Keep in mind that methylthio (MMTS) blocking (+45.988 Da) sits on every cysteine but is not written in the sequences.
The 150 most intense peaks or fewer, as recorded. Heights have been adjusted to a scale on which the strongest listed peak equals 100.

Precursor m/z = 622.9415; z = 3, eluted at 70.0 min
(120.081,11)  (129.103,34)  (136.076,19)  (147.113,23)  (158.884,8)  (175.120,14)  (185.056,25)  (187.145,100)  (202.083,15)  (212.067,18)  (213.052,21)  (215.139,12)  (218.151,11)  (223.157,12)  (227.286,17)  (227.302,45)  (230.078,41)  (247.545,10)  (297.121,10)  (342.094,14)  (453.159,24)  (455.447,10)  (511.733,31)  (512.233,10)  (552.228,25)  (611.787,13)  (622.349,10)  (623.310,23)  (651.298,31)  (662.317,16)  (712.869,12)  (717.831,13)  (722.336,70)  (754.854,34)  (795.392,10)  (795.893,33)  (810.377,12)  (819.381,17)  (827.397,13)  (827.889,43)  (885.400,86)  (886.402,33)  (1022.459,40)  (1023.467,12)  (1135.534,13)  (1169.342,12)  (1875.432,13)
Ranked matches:
1. DNEGQTSLHYAVVCER, high
Mods: only the fixed ones; Precursor mass error: -0.5 ppm; Explained intensity: 56%; Measured neutral mass: 1865.803 Da; Stretches of unproven order: D1-N2, G4-Q5, C14-E15
Peak labels:
m/z 175.120: y1
m/z 453.159: y3
m/z 552.228: y4
m/z 651.298: y5
m/z 722.336: y6
m/z 885.400: y7
m/z 1022.459: y8
m/z 511.733: y8^2
m/z 1135.534: y9
m/z 611.787: y10^2
m/z 662.317: y11^2
m/z 754.854: y13^2
m/z 819.381: y14^2
m/z 230.078: b2
m/z 717.831: y12-NH3^2
m/z 810.377: y14-H2O^2
m/z 212.067: b2-H2O
m/z 213.052: b2-NH3
m/z 342.094: b3-NH3
m/z 202.083: a2
m/z 136.076: Imm-Y
m/z 512.233: y8^2+i
m/z 886.402: y7+i
m/z 1023.467: y8+i

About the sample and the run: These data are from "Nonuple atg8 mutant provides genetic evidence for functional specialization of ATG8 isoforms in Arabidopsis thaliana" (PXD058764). Sample organism: Arabidopsis thaliana. Experimental condition: strain: Col-0; material: seedlings, 7-day-old; extract: streptavidin pull-down of biotinylated proteins, on-bead trypsin digest. enzyme=trypsin. Acquisition: HCD on Orbitrap Exploris 480.